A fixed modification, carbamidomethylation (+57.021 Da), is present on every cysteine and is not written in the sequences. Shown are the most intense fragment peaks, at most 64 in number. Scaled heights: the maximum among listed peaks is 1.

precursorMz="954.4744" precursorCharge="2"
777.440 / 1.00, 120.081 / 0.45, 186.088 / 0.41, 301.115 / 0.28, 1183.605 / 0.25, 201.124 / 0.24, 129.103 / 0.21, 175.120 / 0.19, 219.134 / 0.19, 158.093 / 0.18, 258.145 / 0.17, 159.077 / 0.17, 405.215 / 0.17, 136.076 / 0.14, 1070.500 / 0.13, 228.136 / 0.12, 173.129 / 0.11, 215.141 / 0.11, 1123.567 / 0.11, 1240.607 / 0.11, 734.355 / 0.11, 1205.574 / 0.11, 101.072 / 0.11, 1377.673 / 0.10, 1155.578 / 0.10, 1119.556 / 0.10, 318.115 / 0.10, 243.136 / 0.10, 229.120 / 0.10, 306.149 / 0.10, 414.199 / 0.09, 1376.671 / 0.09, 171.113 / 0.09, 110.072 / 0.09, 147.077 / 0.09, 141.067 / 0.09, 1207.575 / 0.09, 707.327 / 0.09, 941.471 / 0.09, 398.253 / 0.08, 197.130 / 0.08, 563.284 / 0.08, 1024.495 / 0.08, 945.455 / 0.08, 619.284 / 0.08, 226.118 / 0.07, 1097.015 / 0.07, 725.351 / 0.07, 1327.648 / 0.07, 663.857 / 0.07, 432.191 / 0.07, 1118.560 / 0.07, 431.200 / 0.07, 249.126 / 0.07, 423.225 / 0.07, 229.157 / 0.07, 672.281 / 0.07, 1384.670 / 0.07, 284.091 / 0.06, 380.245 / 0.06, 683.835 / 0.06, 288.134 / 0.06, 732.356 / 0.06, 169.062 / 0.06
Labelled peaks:
ion	m/z
y2 +TV	219.134
y4 +FG	423.225
y8	725.351
y11 +REL	1123.567
b2 +NA	186.088
b3 +D	301.115
b4 +L	414.199
b6 +EE	672.281
b8 +LR	941.471
b9 +E	1070.500
b10 +L	1183.605
b11 +G	1240.607
b12 +S	1327.648
b13 +G	1384.670
y2-H2O	201.124
y3-H2O	258.145
y4-H2O	405.215
y6-H2O	563.284
y8-H2O	707.327
b2-NH3	169.062
b3-NH3	284.091
b13-H2O++	683.835
b14-H2O++	734.355
a2	158.093
prec-H2O++	945.455
int(GT-H2O)	141.067
int(GT)	159.077
int(LG)	171.113
int(LE-CO)	215.141
int(DL)	229.120
int(LE)	243.136
int(TF)	249.126
imm(F)	120.081
Top hit: NADLEELRELGSGTFGTV
Probability: 99%
Mods: none
Precursor mass error: +3.7 ppm
Intensity explained: 54%
Cleavages seen: 13 of 17
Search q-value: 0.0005
Protein match: RAF-like serine/threonine-protein kinase PRAF (PRAF, A0A2R6XIK6)
Location: 1386-1403
Organism: Marchantia polymorpha
Termini: one end was not made by the enzyme

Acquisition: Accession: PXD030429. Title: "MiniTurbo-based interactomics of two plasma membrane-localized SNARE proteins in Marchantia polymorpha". Sample: Marchantia polymorpha. Digestion enzyme: trypsin. The instrument in this experiment was Q Exactive; ions were fragmented by HCD.